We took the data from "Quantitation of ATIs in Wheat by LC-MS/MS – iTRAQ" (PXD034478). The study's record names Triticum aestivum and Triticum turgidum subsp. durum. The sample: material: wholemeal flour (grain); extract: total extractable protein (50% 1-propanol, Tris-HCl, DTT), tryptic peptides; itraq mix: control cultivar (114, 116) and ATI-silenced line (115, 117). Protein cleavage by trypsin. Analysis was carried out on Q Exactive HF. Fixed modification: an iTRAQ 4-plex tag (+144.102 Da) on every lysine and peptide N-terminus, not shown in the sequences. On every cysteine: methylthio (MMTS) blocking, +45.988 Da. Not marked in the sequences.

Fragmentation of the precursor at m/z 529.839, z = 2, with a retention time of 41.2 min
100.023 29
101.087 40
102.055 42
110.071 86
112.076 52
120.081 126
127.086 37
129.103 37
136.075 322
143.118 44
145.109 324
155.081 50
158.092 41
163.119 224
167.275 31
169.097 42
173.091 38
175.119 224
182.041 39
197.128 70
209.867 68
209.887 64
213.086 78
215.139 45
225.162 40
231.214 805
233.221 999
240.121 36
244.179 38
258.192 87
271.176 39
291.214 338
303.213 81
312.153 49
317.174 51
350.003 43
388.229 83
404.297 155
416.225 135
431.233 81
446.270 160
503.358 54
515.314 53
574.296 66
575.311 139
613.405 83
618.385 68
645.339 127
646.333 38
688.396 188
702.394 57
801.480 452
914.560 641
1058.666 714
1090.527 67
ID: ILLESAIR - 99%
Modifications: only the fixed ones
Precursor neutral mass: 1057.663 Da
Assignments: 1058.666 precursor, 801.480 y7, 145.109 cleaved tag, 175.119 y1, 688.396 y6, 446.270 y4, 575.311 y5, 258.192 b1, 613.405 b4, 102.055 Imm-E, 158.092 y1-NH3, 271.176 y2-NH3